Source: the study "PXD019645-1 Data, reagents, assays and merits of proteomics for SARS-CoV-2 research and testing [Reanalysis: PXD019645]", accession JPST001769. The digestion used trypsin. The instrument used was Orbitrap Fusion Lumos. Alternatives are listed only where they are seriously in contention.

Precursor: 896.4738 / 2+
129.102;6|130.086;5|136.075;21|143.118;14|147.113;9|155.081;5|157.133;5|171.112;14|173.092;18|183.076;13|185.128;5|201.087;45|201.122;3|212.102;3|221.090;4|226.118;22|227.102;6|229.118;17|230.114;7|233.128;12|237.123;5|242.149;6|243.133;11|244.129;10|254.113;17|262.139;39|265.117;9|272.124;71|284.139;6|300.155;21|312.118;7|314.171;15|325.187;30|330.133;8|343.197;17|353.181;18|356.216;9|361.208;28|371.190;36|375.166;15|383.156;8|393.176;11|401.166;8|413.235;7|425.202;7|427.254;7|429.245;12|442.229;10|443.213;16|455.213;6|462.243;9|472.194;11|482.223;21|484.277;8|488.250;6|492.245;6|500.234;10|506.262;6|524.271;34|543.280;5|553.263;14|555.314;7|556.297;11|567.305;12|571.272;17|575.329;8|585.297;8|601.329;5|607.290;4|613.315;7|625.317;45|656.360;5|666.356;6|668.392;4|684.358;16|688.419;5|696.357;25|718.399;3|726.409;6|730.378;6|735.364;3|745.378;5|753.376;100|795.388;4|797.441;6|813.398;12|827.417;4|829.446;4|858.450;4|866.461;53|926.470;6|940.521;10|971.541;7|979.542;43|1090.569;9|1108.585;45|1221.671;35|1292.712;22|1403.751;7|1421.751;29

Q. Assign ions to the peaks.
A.
- y1, 147.113
- y2, 262.139
- y3, 361.208
- y4, 524.271
- y5, 625.317
- y6, 696.357
- y7, 753.376
- y8, 866.461
- y9, 979.542
- y10, 1108.585
- y11, 1221.671
- y12, 1292.712
- y13, 1421.751
- b2, 201.087
- b3, 272.124
- b4, 371.190
- b5, 500.234
- b6, 571.272
- b7, 684.358
- b8, 813.398
- y1-18, 129.102
- y1-17, 130.086
- y3-18, 343.197
- y4-18, 506.262
- y7-18, 735.364
- y10-18, 1090.569
- y13-18, 1403.751
- b2-18, 183.076
- b3-18, 254.113
- b4-18, 353.181
- b5-18, 482.223
- b6-18, 553.263
- b8-18, 795.388
- a2, 173.092
- a3, 244.129
- a6, 543.280
- a7, 656.360
- AV-28 internal, 143.118
- AL-28 internal, 157.133
- AV internal, 171.112
- AL internal, 185.128
- VE-28 internal, 201.122
- GAT-18 internal, 212.102
- VE internal, 229.118
- GAT internal, 230.114
- TY-28 internal, 237.123
- AAV internal, 242.149
- LE internal, 243.133
- TY internal, 265.117
- AVE internal, 300.155
- EAL internal, 314.171
- LEL internal, 356.216
- GATY internal, 393.176
- ALEL internal, 427.254
- EALE internal, 443.213
- Y immonium, 136.075

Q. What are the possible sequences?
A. EAAVEALELLGATYVDK
Match confidence: 0.99